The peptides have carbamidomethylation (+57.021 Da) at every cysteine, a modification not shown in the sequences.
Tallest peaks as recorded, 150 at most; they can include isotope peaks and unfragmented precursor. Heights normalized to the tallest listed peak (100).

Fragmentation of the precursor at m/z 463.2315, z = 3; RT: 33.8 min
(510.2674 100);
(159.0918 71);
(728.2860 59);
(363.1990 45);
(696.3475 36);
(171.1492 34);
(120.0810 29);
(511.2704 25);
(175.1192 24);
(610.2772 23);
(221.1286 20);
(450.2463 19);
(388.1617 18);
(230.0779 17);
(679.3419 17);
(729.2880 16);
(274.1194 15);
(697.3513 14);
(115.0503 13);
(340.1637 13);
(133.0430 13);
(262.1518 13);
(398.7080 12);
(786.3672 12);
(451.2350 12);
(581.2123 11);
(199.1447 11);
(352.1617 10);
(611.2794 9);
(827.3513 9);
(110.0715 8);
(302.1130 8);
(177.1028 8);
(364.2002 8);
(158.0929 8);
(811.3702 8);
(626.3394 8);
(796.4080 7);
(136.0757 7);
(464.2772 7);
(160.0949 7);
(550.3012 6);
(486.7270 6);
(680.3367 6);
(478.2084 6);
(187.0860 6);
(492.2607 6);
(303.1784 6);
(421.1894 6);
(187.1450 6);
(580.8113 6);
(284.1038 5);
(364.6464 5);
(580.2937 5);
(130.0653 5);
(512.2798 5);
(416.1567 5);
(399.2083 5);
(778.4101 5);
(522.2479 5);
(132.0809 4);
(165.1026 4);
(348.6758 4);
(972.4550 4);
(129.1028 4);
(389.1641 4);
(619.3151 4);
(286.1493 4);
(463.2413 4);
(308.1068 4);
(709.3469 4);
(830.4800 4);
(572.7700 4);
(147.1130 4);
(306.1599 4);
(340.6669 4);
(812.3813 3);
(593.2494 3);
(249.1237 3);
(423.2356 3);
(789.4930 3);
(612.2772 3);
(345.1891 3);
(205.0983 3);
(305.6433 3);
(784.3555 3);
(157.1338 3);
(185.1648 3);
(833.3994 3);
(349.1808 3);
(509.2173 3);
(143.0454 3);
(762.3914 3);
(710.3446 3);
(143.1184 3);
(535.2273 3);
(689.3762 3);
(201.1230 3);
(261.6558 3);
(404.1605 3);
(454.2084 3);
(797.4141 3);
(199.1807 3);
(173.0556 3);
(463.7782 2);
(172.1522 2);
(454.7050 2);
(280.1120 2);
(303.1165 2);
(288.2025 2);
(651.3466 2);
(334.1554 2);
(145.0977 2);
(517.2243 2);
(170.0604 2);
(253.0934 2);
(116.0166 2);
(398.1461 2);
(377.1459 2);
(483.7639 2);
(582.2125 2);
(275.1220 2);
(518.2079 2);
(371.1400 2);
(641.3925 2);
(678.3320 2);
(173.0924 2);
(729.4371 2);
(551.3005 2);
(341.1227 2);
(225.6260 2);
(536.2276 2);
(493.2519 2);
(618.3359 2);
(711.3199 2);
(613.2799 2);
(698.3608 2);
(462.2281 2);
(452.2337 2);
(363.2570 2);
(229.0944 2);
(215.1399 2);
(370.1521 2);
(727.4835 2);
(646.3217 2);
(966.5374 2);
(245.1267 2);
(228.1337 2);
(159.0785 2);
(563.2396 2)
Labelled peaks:
175.12,y_1 +R
303.18,y_2 +Q
450.25,y_3 +F
225.63,y_3 2+
610.28,y_4 +C
305.64,y_4 2+
709.35,y_5 +V
352.16,b_3 +VDH
451.24,b_4 +V
550.30,b_5 +V
679.34,b_6 +E
778.41,b_7 +V
158.09,y_1-NH3
286.15,y_2-NH3
593.25,y_4-NH3
334.16,b_3-H2O
423.24,a_4
651.35,a_6
110.07,Imm-H
120.08,Imm-F
133.04,Imm-C(cam)
551.30,b_5 isotope
611.28,y_4 isotope
612.28,y_4 2nd isotope
613.28,y_4 3rd isotope
710.34,y_5 isotope
First choice: VDHVVEVCFQR, probability 99%
Modified residues: only the fixed ones | Chemical formula: C60H94N18O18S | Monoisotopic mass: 1386.6714 Da | Precursor error: +0.9 ppm | Intensity explained: 19% | Protein match: Cullin-4A (Cul4a, Q3TCH7) | Protein positions: 372-382 | Organism: Mus musculus | Observed mass: 1386.673 Da | Residues the ladder does not order: V1-H3

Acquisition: The biological material was derived from Mus musculus. The sample: material: primary myoblasts; genotype: floxed control (Tnf flox); time: 2 days differentiation; extract: cytoplasmic protein fraction. Protease for the digest: trypsin. Spectra from Orbitrap Exploris 480, fragmentation method HCD.